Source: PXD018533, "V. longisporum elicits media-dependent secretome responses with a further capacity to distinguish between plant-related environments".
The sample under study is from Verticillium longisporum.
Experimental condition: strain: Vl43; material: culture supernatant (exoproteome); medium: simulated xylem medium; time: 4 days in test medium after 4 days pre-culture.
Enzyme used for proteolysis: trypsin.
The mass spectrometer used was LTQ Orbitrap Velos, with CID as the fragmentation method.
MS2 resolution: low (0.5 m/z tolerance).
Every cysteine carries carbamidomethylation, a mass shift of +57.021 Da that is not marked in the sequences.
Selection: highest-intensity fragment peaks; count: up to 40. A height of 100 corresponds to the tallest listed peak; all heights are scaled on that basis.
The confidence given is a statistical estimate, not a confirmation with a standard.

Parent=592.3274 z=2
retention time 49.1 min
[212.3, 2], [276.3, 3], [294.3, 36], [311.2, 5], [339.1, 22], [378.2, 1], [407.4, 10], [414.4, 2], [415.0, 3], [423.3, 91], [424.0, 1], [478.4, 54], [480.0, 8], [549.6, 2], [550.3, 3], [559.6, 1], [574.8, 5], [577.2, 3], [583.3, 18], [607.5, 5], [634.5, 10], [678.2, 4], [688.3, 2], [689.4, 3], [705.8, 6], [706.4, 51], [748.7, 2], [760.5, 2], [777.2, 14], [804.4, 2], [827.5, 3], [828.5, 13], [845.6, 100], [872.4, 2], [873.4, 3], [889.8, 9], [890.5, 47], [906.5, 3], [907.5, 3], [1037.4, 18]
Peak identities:
294.3,y2 +FK
407.4,y3 +I
478.4,y4 +A
634.5,y6 +GV
845.6,y8 +PN
423.3,y8(2+)
480.0,y9(2+) +L
339.1,b3 +[-17.0265]-QNL
550.3,b5 +PN
607.5,b6 +G
706.4,b7 +V
777.2,b8 +A
890.5,b9 +I
1037.4,b10 +F
276.3,y2-H2O
827.5,y8-H2O
828.5,y8-NH3
688.3,b7-H2O
689.4,b7-NH3
760.5,b8-NH3
872.4,b9-H2O
873.4,b9-NH3
311.2,a3
583.3,parent-H2O(2+)
Best candidate: [-17.0265]-QNLPNGVAIFK
Probability correct: 99%
Formula: C55H86N14O15
Calculated mass: 1182.6397 Da
Precursor error: +0.5 ppm
Matched intensity: 92%
Bond coverage: 8 of 10
Order taken from the database: Q1-N2, P4-N5